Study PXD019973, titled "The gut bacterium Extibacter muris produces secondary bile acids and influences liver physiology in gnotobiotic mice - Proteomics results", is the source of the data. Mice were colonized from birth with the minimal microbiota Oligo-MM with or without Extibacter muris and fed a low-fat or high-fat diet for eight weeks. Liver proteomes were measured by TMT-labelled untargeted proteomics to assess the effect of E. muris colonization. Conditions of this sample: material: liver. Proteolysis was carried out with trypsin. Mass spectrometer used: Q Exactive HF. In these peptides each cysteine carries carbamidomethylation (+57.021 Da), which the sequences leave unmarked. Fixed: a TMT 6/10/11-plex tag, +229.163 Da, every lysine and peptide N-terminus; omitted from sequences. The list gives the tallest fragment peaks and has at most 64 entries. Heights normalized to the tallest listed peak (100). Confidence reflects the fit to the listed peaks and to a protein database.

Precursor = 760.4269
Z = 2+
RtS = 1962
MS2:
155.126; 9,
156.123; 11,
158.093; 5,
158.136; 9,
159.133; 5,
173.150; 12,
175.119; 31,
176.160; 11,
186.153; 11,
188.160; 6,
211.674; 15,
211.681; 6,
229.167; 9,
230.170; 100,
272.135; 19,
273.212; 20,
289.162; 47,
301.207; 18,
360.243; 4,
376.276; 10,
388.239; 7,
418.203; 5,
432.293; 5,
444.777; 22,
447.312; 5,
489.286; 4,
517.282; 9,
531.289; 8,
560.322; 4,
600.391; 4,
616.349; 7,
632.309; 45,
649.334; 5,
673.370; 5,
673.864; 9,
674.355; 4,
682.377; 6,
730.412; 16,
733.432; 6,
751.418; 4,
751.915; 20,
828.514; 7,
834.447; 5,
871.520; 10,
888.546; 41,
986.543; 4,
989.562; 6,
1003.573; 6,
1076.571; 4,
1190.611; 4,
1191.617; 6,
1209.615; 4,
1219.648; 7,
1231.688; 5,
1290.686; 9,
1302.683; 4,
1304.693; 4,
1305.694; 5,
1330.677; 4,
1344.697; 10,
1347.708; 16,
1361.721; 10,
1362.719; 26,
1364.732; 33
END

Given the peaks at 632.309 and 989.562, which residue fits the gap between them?
gap=357.253; residue=lysine (K) with a TMT 6/10/11-plex tag; residue mass=357.258

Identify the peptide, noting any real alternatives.
1. ASEDKLENR (very high)

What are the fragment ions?
230.170 (intact tag); 289.162 (y2); 632.309 (b4); 888.546 (y5); 175.119 (y1); 444.777 (y5^2); 273.212 (a1); 751.915 (p-NH3^2); 272.135 (y2-NH3); 301.207 (b1); 871.520 (y5-NH3); 517.282 (b3); 531.289 (y4); 388.239 (b2); 1219.648 (y8); 616.349 (b7^2); 1003.573 (y6); 989.562 (b5); 158.093 (y1-NH3); 1231.688 (b7); 673.370 (b8^2); 418.203 (y3); 360.243 (a2); 600.391 (int KLE); 986.543 (y6-NH3); 751.418 (p-H2O^2); 489.286 (a3)

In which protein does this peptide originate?
Betaine--homocysteine S-methyltransferase 1 (Bhmt, O35490), residues 78 to 86; it is shared, with other genes numbering 1.

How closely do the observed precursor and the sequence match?
Theoretical m/z = 760.4277, thus error = -1.0 ppm.

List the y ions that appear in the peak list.
y1, y2, y3, y4, y5, y6 and y8.